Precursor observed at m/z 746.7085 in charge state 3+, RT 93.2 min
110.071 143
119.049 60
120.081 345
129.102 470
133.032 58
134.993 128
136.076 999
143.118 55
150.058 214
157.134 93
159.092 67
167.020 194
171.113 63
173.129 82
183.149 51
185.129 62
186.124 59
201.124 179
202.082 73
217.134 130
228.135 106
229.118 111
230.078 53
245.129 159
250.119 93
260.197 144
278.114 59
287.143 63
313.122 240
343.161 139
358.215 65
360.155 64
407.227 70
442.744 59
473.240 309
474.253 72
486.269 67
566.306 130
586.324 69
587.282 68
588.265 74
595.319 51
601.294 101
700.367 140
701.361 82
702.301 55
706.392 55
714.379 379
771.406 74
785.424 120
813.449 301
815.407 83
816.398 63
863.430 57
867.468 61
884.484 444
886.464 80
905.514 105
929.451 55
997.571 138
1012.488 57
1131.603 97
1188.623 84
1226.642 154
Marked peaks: 150.058 = y1 +M | 313.122 = y2 +Y | 1012.488 = y8 | 202.082 = b2 +NS | 486.269 = b5 +GKV | 601.294 = b6 +D | 714.379 = b7 +I | 813.449 = b8 +V | 407.227 = b8²⁺ | 884.484 = b9 +A | 442.744 = b9²⁺ | 997.571 = b10 +I | 1226.642 = b12 +ND | 143.118 = internal VA-CO | 157.134 = internal AI-CO | 171.113 = internal VA | 185.129 = internal AI | 186.124 = internal GK | 201.124 = internal DI-CO | 217.134 = internal PF-CO | 228.135 = internal IN | 229.118 = internal DI | 230.078 = internal ND | 245.129 = internal PF | 250.119 = internal NY-CO | 278.114 = internal NY | 343.161 = internal IND | 358.215 = internal PFI | 360.155 = internal DPF | 473.240 = internal DPFI | 586.324 = internal PFIDL | 700.367 = internal PFIDLN | 120.081 = imm F | 136.076 = imm Y
Leading candidate: NSGKVDIVAINDPFIDLNYM
Confidence: 0.99
Calculated monoisotopic mass: 2237.1038 Da | Error: -0.1 ppm | Share of listed intensity explained: 66% | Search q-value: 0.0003 | Organism: Homo sapiens

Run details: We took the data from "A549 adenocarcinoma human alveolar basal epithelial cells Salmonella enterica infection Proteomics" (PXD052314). The study covers Escherichia coli and Homo sapiens. Conditions of this sample: strain: A549; material: cells. There was no protease digestion in this experiment. MS/MS on Orbitrap Exploris 480, fragmentation by HCD.